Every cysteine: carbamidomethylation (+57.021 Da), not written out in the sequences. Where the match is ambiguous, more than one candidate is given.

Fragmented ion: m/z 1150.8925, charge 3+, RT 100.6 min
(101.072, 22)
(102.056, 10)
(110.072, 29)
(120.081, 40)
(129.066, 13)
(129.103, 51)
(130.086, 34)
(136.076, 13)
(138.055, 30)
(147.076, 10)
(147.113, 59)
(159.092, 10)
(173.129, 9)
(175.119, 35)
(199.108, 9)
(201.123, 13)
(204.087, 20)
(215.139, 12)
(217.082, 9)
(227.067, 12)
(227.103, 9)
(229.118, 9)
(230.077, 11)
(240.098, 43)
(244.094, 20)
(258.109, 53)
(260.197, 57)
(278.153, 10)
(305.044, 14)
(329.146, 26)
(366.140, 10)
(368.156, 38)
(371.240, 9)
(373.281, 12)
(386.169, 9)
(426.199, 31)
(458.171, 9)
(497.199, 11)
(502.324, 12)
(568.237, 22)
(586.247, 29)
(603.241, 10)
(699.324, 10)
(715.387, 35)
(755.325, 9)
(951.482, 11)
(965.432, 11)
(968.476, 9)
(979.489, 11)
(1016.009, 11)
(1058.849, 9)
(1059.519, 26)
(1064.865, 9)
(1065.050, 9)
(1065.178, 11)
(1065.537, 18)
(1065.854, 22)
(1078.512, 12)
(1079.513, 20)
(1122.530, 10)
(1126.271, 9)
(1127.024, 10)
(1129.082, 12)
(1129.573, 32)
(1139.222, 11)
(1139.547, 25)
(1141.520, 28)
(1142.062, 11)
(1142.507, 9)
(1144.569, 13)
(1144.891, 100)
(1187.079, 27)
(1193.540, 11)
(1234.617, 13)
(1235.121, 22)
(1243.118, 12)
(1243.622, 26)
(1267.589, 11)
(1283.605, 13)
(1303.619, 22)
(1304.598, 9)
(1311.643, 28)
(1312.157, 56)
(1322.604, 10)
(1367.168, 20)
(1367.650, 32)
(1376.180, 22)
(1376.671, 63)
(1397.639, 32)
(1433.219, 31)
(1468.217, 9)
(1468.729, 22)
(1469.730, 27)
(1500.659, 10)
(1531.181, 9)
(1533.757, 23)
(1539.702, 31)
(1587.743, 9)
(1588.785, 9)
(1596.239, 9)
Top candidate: EQQEAIEHIDEVQN[Deamidated]EIDRLNEQASEEILK, probability 80% / EQQEAIEHIDEVQNEIDRLN[Deamidated]EQASEEILK, probability 10%
Protein: Protein SET (SET, Q01105)
Organism: Homo sapiens
Precursor neutral mass: 3449.656 Da
Interpreted peaks, taking the likeliest candidate:
101.07 immonium Q
102.06 a1
110.07 immonium H
129.10 y1-18
130.09 y1-17
147.11 y1
201.12 internal ID-28
217.08 internal SE
229.12 internal ID
240.10 b2-18
244.09 internal QN[Deamidated]
258.11 b2
260.20 y2
329.15 internal QEA
368.16 b3-18
373.28 y3
386.17 b3
497.20 b4-18
502.32 y4
568.24 b5-18
586.25 b5
699.32 b6
715.39 y12^2+
951.48 y16^2+
965.43 b8
1065.05 y18^2+
1078.51 b9
1129.57 y19^2+
1144.89 parent-18^3+
1187.08 y20^2+
1193.54 b10
1234.62 y21-18^2+
1235.12 y21-17^2+
1243.62 y21^2+
1267.59 b21^2+
1312.16 y22^2+
1322.60 b11
1367.65 y23-18^2+
1376.67 y23^2+
1433.22 y24^2+
1468.73 y25^2+
1531.18 b26-17^2+
1539.70 b26^2+
1587.74 b27-17^2+
1588.79 y27-17^2+
1596.24 b27^2+

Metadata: Source species: Homo sapiens. Experimental condition: material: bladder tissue; method: LC-MS/MS, Q Exactive HF. Protein digestion was performed with trypsin. Ion dissociation was performed by HCD.